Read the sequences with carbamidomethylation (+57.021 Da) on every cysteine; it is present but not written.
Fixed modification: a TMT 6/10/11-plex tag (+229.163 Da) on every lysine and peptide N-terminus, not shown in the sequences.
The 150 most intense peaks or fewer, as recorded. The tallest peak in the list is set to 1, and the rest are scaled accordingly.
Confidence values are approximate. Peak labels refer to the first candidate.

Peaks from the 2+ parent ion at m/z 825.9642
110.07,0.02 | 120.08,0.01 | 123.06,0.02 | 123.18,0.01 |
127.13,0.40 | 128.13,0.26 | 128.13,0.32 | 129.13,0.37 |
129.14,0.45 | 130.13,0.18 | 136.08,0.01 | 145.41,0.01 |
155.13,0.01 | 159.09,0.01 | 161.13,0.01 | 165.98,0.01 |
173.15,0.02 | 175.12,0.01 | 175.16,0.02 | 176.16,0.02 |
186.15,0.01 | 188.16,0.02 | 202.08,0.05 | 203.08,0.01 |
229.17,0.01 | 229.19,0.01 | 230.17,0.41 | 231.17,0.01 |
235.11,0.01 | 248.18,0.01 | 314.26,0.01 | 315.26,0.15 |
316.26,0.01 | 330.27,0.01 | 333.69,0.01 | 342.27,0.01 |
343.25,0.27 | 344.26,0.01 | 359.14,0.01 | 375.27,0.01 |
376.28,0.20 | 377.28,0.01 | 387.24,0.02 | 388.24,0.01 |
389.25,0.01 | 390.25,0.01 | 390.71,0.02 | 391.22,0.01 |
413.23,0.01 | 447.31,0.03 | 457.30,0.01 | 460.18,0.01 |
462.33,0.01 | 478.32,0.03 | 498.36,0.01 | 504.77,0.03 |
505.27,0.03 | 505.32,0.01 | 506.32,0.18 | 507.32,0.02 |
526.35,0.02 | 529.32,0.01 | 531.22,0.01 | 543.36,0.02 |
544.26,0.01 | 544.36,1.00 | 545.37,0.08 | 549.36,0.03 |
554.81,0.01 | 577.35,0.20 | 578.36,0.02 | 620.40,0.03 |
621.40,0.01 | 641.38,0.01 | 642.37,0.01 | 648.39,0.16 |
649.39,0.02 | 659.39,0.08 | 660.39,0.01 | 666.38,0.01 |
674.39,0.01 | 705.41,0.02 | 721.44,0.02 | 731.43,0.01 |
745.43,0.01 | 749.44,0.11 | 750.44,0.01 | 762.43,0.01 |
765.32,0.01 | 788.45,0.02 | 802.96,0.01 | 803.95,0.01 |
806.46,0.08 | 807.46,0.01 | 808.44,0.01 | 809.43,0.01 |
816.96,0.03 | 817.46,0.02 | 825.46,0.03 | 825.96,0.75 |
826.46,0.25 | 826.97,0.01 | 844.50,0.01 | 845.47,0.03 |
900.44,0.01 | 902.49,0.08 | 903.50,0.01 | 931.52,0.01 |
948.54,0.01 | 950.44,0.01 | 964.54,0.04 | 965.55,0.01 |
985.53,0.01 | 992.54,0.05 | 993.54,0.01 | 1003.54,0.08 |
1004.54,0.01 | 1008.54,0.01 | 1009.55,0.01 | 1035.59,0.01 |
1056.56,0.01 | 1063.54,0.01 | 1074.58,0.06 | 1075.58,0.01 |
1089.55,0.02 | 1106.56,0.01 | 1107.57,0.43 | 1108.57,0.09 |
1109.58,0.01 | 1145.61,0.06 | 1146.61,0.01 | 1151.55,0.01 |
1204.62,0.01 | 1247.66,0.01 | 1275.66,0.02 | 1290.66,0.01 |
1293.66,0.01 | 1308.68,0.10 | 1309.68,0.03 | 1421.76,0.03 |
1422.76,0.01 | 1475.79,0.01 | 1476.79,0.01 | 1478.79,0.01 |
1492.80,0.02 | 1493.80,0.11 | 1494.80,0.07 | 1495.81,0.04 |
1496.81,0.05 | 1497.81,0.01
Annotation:
376.28 → y1 +K
447.31 → y2 +A
544.36 → y3 +P
659.39 → y4 +D
845.47 → y5 +W
902.49 → y6 +G
1003.54 → y7 +T
1074.58 → y8 +A
1145.61 → y9 +A
1308.68 → y10 +Y
343.25 → b1 +I
506.32 → b2 +Y
577.35 → b3 +A
648.39 → b4 +A
749.44 → b5 +T
806.46 → b6 +G
992.54 → b7 +W
1107.57 → b8 +D
1204.62 → b9 +P
1275.66 → b10 +A
526.35 → y3-H2O
641.38 → y4-H2O
642.37 → y4-NH3
985.53 → y7-H2O
1056.56 → y8-H2O
1290.66 → y10-H2O
731.43 → b5-H2O
788.45 → b6-H2O
1089.55 → b8-H2O
315.26 → a1
478.32 → a2
549.36 → a3
620.40 → a4
721.44 → a5
964.54 → a7
1247.66 → a10
816.96 → p-H2O 2+
825.96 → p 2+
235.11 → internal YA
359.14 → internal GWD
460.18 → internal TGWD
136.08 → Imm-Y
159.09 → Imm-W
230.17 → whole tag
127.13 → reporter ion
128.13 → reporter ion
128.13 → reporter ion
129.13 → reporter ion
129.14 → reporter ion
130.13 → reporter ion
231.17 → whole tag isotope
316.26 → a1 isotope
344.26 → b1 isotope
377.28 → y1 isotope
507.32 → b2 isotope
545.37 → y3 isotope
578.36 → b3 isotope
621.40 → a4 isotope
649.39 → b4 isotope
660.39 → y4 isotope
750.44 → b5 isotope
807.46 → b6 isotope
817.46 → p-H2O 2+ isotope
826.46 → p 2+ isotope
826.97 → p 2+ 2nd isotope
903.50 → y6 isotope
965.55 → a7 isotope
993.54 → b7 isotope
1004.54 → y7 isotope
1075.58 → y8 isotope
1108.57 → b8 isotope
1146.61 → y9 isotope
1309.68 → y10 isotope
Candidate sequences:
1. IYAATGWDPAK (confidence 0.99)
Modifications: only the fixed ones; Molecular formula: C72[13C]8H121N15[15N]2O20; Monoisotopic mass: 1649.9183 Da; Intensity explained: 88%; Bonds covered: 10 of 10; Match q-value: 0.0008; Precursor neutral mass: 1649.914 Da

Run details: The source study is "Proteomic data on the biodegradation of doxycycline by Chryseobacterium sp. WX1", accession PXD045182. The material is from Chryseobacterium sp. P567. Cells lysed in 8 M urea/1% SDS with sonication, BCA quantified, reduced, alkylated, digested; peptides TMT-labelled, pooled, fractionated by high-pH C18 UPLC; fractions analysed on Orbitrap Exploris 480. The sample: strain: WX1; material: cells; time: 24 h; medium: doxycycline degradation medium. Enzymatic digestion was performed using trypsin. Fragmentation was carried out by HCD, with Orbitrap Exploris 480 as the instrument.